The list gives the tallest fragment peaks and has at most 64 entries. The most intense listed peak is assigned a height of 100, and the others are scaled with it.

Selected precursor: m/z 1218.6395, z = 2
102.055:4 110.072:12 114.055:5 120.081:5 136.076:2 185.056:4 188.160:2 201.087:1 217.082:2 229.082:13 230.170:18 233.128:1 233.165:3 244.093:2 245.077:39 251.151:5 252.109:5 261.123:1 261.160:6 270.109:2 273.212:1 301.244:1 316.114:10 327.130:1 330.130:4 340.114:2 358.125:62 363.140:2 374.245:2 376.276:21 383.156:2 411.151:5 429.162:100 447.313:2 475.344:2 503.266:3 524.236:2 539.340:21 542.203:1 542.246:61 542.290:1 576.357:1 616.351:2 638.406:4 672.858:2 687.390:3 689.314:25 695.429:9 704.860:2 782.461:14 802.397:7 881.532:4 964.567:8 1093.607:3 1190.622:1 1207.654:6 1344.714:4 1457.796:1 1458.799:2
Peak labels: b4 = 429.162, b3 = 358.125, b5 = 542.246, DE internal = 245.077, b6 = 689.314, y2 = 539.340, y1 = 376.276, intact tag = 230.170, y5 = 782.461, b2 = 229.082, imm H = 110.072, DEA internal = 316.114, y4 = 695.429, y7-CH4SO = 964.567, b7 = 802.397, y9-CH4SO = 1207.654, LF internal = 261.160, HN internal = 252.109, b4-H2O = 411.151, b1 = 114.055, imm F = 120.081, LH internal = 251.151, y6 = 881.532, y10-CH4SO = 1344.714, a3 = 330.130, imm E = 102.055, y3 = 638.406, y8-CH4SO = 1093.607, LF-CO internal = 233.165, b5-H2O = 524.236, b12++ = 704.860, DE-CO internal = 217.082, LFL internal = 374.245, b3-H2O = 340.114, NE internal = 244.093, y11-CH4SO 13C = 1458.799, imm Y = 136.076, y11-CH4SO = 1457.796, a2 = 201.087
Proposed peptide: [+42.0106]-ADEALFLLLHNEM[+15.9949]VSGVYK[+229.1629] (99%)
Formula: C108[13C]4H175N24[15N]O33S; Calculated monoisotopic mass: 2435.2609 Da; Intensity explained: 93%; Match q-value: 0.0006; Protein: Trafficking protein particle complex subunit 6B (Trappc6b, Q9D289); Position in protein: 2-20; Species: Mus musculus; Neutral mass: 2435.264 Da

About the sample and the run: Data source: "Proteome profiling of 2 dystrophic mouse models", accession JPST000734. The material is from Mus musculus. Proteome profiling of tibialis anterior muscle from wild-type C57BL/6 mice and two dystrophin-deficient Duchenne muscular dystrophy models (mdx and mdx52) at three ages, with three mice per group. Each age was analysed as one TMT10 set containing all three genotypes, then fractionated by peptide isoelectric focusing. The sample: strain: C57BL/6 background; material: tibialis anterior muscle; health: mixed: healthy and Duchenne muscular dystrophy models; time: 16 weeks of age; multiplexed genotypes: wild type, mdx, mdx52 (3 mice each); fraction: IEF fraction 23. Peptides were produced with trypsin as the protease. Fragmentation by HCD; spectra measured on Q Exactive.